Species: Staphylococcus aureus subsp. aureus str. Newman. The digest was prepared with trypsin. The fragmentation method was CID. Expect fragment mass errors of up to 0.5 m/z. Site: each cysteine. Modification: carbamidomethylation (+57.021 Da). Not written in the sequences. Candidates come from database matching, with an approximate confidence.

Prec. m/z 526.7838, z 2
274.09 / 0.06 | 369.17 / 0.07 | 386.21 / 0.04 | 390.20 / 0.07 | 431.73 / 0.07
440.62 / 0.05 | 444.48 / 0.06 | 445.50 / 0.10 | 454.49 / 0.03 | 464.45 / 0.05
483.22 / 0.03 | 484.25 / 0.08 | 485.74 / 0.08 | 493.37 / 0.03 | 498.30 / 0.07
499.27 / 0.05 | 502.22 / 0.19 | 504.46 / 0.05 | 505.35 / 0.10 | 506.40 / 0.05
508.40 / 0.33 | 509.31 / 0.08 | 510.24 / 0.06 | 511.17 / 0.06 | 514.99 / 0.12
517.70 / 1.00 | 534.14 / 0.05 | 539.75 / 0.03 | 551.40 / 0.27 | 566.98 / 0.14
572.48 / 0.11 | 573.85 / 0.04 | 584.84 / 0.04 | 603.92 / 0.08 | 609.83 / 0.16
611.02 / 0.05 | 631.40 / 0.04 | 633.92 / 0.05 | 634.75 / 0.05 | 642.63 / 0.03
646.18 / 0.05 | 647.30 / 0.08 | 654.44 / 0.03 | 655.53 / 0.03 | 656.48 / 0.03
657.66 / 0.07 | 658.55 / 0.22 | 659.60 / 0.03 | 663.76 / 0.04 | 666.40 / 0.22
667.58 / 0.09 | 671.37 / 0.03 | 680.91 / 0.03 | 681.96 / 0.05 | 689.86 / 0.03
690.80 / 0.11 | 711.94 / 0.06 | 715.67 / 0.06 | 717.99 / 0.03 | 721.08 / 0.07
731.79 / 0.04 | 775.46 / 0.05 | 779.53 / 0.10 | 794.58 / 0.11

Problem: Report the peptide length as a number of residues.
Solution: Residues: 10.

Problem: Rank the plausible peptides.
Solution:
- DGTLDPVIGR(+10.01)	very strong, 99%

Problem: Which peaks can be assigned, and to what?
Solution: 274.09 b3, 369.17 b4-H2O, 484.25 b5-H2O, 502.22 b5, 517.70 prec-H2O^2, 551.40 y5, 666.40 y6, 667.58 y6 isotope, 779.53 y7

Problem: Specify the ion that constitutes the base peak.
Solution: The peak at m/z 517.70 is the ion prec-H2O^2, which here means the whole peptide after loss of water.

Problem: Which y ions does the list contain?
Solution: y5, y6 and y7.